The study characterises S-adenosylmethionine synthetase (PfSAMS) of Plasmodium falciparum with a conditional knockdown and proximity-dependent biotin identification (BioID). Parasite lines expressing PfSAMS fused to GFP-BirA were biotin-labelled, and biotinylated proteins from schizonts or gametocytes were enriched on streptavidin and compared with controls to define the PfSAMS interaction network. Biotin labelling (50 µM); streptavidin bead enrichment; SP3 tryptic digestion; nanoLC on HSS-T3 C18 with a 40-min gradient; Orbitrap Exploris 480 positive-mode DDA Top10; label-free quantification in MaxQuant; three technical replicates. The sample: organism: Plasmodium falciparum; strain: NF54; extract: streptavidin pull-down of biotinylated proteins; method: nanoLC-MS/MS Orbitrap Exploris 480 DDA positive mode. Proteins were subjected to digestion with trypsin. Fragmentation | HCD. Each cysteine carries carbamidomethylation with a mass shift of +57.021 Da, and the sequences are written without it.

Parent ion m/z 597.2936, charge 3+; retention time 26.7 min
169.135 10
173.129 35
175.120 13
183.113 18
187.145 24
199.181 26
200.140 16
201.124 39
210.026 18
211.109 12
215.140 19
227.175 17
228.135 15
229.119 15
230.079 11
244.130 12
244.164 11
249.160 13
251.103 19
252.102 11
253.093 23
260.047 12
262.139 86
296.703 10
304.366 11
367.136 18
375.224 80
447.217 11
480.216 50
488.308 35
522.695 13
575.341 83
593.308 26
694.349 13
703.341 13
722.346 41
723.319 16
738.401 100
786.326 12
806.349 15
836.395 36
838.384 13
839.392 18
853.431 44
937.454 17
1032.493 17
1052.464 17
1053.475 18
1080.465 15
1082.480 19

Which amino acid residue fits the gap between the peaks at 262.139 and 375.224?
The residue mass of leucine or isoleucine (L/I) is 113.084, which matches the gap of 113.085.

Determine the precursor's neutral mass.
1788.859 Da; that is (m/z − 1.00728) times 3.

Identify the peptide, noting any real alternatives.
1. LNDHLENTDYSLLDK, confident

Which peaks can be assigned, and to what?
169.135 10 unassigned
173.129 35 internal-SL-CO
175.120 13 unassigned
183.113 18 internal-SL-H2O
187.145 24 unassigned
199.181 26 internal-LL-CO
200.140 16 a2
201.124 39 internal-SL
210.026 18 unassigned
211.109 12 b2-NH3
215.140 19 unassigned
227.175 17 internal-LL
228.135 15 b2
229.119 15 internal-LD
230.079 11 internal-ND
244.130 12 y2-H2O
244.164 11 unassigned
249.160 13 unassigned
251.103 19 internal-YS
252.102 11 unassigned
253.093 23 internal-DH
260.047 12 unassigned
262.139 86 y2
296.703 10 unassigned
304.366 11 unassigned
367.136 18 internal-NDH
375.224 80 y3
447.217 11 unassigned
480.216 50 b4
488.308 35 y4
522.695 13 unassigned
575.341 83 y5
593.308 26 b5
694.349 13 a6
703.341 13 unassigned
722.346 41 b6
723.319 16 unassigned
738.401 100 y6
786.326 12 unassigned
806.349 15 unassigned
836.395 36 b7
838.384 13 unassigned
839.392 18 unassigned
853.431 44 y7
937.454 17 b8
1032.493 17 unassigned
1052.464 17 b9
1053.475 18 b9 isotope
1080.465 15 unassigned
1082.480 19 unassigned